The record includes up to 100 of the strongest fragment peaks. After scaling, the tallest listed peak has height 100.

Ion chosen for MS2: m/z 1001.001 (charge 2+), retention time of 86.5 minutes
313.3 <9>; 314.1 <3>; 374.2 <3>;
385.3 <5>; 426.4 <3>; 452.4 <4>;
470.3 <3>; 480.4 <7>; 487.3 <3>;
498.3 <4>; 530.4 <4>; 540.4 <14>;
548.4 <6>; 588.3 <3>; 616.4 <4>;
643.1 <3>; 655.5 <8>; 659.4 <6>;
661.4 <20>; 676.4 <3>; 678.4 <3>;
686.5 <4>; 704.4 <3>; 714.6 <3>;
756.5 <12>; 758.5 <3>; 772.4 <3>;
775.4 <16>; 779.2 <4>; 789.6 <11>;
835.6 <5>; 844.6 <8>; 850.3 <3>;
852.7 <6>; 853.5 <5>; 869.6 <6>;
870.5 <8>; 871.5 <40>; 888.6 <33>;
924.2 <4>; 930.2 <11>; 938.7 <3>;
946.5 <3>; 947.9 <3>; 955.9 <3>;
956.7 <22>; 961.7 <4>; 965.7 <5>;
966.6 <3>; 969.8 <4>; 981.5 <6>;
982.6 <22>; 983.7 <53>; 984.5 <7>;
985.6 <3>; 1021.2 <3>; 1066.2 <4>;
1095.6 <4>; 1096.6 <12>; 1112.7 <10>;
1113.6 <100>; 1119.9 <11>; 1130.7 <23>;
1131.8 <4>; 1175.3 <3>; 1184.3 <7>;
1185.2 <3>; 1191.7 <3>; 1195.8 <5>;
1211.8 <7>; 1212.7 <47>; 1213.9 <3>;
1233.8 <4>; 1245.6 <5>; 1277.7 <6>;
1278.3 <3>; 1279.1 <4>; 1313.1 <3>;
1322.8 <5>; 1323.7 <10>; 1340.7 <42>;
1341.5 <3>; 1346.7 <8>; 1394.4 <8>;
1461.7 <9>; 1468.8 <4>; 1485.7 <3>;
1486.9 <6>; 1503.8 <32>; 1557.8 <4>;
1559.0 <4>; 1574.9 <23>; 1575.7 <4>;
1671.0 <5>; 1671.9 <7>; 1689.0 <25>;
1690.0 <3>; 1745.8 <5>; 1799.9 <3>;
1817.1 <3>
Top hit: LAEIAYQVNQDTDNIGAR(+10)
Estimated probability: 99%
Could also be: none found
Chemical formula: C78[13C]6H135N21[15N]4O31
Theoretical neutral mass: 1999.9839 Da
Intensity explained: 60%
Cleavages seen: 13 of 17
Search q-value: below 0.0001
Protein match: ATP-dependent protease ATPase subunit HslU (hslU, A6QGF4)
Taxon: Staphylococcus aureus
Neutral mass: 1999.987 Da
Ion assignments: 313.3 = y3 | 426.4 = y4 | 470.3 = a5 | 480.4 = b5-H2O | 498.3 = b5 | 540.4 = y5 | 655.5 = y6 | 661.4 = b6 | 756.5 = y7 | 772.4 = b7-NH3 | 789.6 = b7 | 844.6 = y15^2+ | 870.5 = b8-H2O | 871.5 = y8 | 888.6 = b8 | 981.5 = y9-H2O | 1095.6 = y10-H2O | 1096.6 = y10-NH3 | 1112.7 = b10-H2O | 1113.6 = y10 | 1130.7 = b10 | 1131.8 = b10 isotope | 1212.7 = y11 | 1245.6 = b11 | 1322.8 = y12-H2O | 1323.7 = y12-NH3 | 1340.7 = y12 | 1341.5 = y12 isotope | 1346.7 = b12 | 1461.7 = b13 | 1503.8 = y13 | 1574.9 = y14 | 1671.9 = b15-NH3 | 1689.0 = b15 | 1690.0 = b15 isotope | 1745.8 = b16

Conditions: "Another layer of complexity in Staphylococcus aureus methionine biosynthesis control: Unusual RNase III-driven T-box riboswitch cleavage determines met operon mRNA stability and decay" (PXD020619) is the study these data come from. The sample analysed here came from Staphylococcus aureus subsp. aureus str. Newman. Peptides were generated by digestion with trypsin. The peptide ions were fragmented by CID. Fragment tolerance: 0.5 m/z.